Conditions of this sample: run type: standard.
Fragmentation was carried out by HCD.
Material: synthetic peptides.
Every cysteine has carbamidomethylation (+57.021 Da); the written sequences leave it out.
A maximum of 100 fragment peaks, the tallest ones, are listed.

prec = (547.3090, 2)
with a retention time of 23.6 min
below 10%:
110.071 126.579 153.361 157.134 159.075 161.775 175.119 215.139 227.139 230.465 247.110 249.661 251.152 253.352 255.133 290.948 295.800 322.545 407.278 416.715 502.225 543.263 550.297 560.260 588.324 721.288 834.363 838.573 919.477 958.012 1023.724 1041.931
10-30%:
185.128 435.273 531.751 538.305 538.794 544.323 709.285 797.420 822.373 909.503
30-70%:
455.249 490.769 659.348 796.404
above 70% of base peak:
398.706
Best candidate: LALHDQQLR, 99%
Modified residues: none
Chemical formula: C47H80N16O14
Theoretical neutral mass: 1092.6040 Da
Error: -0.5 ppm
Intensity explained: 65%
Fragment assignments:
mz,ion
398.706,y6^2
455.249,y7^2
490.769,y8^2
796.404,y6
659.348,y5
538.794,parent-NH3^2
544.323,y4
185.128,b2
909.503,y7
538.305,parent-H2O^2
435.273,b4
175.119,y1
110.071,imm. H
550.297,b5
407.278,a4
157.134,a2
251.152,int LH